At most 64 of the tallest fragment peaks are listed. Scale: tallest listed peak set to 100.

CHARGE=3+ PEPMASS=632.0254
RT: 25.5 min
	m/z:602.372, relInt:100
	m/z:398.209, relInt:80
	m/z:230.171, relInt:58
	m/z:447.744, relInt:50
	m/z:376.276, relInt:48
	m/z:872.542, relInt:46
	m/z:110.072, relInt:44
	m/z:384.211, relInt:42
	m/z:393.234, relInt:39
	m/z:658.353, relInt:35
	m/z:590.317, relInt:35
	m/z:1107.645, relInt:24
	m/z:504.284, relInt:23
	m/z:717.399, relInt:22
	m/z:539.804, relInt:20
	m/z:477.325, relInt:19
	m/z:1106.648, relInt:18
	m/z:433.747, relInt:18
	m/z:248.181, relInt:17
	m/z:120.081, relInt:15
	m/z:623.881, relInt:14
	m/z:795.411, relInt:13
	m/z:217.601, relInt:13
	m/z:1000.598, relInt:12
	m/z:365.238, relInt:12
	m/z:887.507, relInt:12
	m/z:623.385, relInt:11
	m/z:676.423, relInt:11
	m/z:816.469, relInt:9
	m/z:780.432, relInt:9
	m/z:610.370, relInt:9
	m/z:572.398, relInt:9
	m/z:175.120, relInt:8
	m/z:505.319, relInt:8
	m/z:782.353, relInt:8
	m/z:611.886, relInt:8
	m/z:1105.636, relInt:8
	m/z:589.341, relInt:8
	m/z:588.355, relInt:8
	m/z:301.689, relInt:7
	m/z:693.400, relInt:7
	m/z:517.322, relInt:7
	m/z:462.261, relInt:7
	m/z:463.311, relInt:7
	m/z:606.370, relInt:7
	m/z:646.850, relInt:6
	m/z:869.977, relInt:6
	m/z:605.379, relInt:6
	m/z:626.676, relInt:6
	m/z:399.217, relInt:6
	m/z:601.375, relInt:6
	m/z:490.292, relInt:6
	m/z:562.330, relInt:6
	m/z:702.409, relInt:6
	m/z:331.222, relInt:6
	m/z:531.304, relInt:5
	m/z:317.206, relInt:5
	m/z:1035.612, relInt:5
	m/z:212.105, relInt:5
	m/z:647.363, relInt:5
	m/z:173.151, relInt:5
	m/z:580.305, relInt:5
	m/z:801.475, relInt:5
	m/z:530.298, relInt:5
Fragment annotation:
m/z 602.372: y3
m/z 398.209: b4++
m/z 230.171: cleaved tag
m/z 447.744: b5++
m/z 376.276: y1
m/z 110.072: Imm-H
m/z 658.353: b3
m/z 504.284: b6++
m/z 717.399: y4
m/z 539.804: b7++
m/z 795.411: b4
m/z 1000.598: y7
m/z 887.507: y6
m/z 816.469: y5
m/z 505.319: y2
m/z 589.341: b8++
m/z 301.689: y3++
m/z 646.850: b9++
m/z 530.298: b2
Suggested sequence: [TMT6plex]-HYQHVLAVDPEK[TMT6plex] (prob. 0.95)
PTMs: a TMT 6/10/11-plex tag on the N-terminus and a TMT 6/10/11-plex tag on K12 | Molecular formula: C81[13C]8H138N20[15N]2O23 | Theoretical neutral mass: 1893.0514 Da | Backbone bonds with an ion: 10 of 11 | Protein: Amyloid beta precursor like protein 2 (Aplp2, P15943) | Protein's organism: Rattus norvegicus | Observed mass: 1893.054 Da

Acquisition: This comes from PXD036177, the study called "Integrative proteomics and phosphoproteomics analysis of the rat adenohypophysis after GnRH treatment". Sample source (organism): Rattus norvegicus. Conditions of this sample: material: adenohypophysis; multiplexed conditions: negative control and GnRH (gonadorelin) treated. Proteolytic enzyme: trypsin. Which instrument and fragmentation? Q Exactive HF and HCD.